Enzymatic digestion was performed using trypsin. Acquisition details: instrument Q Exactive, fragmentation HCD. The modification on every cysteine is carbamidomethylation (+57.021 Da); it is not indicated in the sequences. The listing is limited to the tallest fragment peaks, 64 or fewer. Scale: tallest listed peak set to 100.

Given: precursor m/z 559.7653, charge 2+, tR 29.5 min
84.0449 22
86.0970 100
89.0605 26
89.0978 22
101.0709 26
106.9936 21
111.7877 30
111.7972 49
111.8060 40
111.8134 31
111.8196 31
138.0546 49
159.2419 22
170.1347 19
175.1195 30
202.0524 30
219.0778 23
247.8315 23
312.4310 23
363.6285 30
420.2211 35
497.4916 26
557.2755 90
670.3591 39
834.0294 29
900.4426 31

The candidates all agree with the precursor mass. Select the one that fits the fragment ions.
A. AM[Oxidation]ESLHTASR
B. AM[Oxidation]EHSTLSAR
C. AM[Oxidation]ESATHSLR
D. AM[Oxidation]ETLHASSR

D (AM[Oxidation]ETLHASSR). Matches among the b and y ions: 3 for A, 3 for B, 3 for C and 6 for D.

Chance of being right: 99%
Ions assigned:
- 86.10: imm(L/I)
- 557.28: y5
- 670.36: y6
- 420.22: y4
- 900.44: y8
- 175.12: y1
- 219.08: b2
- 84.04: imm(E-H2O)